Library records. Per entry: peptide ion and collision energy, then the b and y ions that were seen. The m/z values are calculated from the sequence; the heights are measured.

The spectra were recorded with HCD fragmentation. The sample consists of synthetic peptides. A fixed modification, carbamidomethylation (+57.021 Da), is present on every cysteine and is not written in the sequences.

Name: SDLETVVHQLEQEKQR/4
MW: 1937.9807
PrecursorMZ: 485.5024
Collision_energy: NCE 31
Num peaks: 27
175.119 12 y1
203.066 45 b2
216.140 6 y3^2
303.178 9 y2
316.150 6 b3
344.690 3 y5^2
399.211 20 y9^3
409.212 2 y6^2
431.272 17 y3
432.234 17 y10^3
465.256 11 y11^3
465.754 7 y7^2
498.939 28 y12^3
529.783 15 y8^2
541.953 14 y13^3
560.315 16 y4
579.648 11 y14^3
598.313 100 y9^2
647.847 69 y10^2
688.374 23 y5
697.381 29 y11^2
747.905 83 y12^2
812.426 43 y13^2
817.416 20 y6
930.500 24 y7
1058.559 23 y8
1195.618 10 y9

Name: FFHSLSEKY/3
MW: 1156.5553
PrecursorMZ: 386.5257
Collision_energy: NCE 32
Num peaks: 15
182.081 50 y1
216.605 6 b3^2
260.121 6 b4^2
263.629 4 y4^2
310.176 98 y2
320.171 8 y5^2
432.203 100 b3
432.217 100 y7^2
505.751 19 y8^2
519.235 24 b4
526.251 59 y4
639.335 13 y5
719.351 6 b6
726.367 54 y6
863.426 6 y7

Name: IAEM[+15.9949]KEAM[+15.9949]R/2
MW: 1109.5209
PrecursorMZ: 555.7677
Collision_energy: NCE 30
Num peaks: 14
175.119 20 y1
185.128 49 b2
314.171 27 b3
393.191 24 y3
399.186 41 y6^2
461.206 17 b4
463.707 43 y7^2
499.226 100 y8^2
522.234 42 y4
650.329 32 y5
718.344 4 b6
797.364 17 y6
926.407 21 y7
997.444 13 y8

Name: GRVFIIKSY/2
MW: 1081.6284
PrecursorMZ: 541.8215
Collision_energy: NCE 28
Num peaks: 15
182.081 18 y1
214.130 2 b2
269.113 43 y2
287.179 1 b5^2
313.198 1 b3
343.721 1 b6^2
397.208 22 y3
407.769 4 b7^2
451.285 55 b8^2
510.292 4 y4
573.351 32 b5
623.376 1 y5
686.435 100 b6
814.530 68 b7
869.513 1 y7

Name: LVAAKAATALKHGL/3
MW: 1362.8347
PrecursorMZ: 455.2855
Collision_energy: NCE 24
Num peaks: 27
132.102 1 y1
189.123 1 y2
213.160 16 b2
284.197 1 b3
319.703 1 y6^2
326.182 3 y3
355.234 1 b4
363.729 1 b8^2
370.227 1 y7^2
399.248 1 b9^2
405.745 1 y8^2
441.264 1 y9^2
454.277 2 y4
483.329 1 b5
505.311 4 y10^2
540.830 6 y11^2
576.348 100 y12^2
588.367 1 b12^2
616.877 1 b13^2
625.403 1 b7
625.883 19 y13^2
638.398 2 y6
726.451 1 b8
739.446 2 y7
797.488 1 b9
810.483 2 y8
881.520 2 y9

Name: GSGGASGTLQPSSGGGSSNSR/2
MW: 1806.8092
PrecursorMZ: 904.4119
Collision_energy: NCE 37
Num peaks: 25
145.061 2 b2
175.119 4 y1
202.082 2 b3
259.104 2 b4
262.151 3 y2
330.141 3 b5
376.194 1 y3
417.173 2 b6
463.226 3 y4
474.194 1 b7
496.723 1 y11^2
550.258 2 y5
575.242 2 b8
607.279 3 y6
664.301 3 y7
688.326 1 b9
721.322 8 y8
808.354 7 y9
895.386 6 y10
992.439 100 y11
1120.498 16 y12
1233.582 10 y13
1334.630 3 y14
1391.651 5 y15
1478.683 4 y16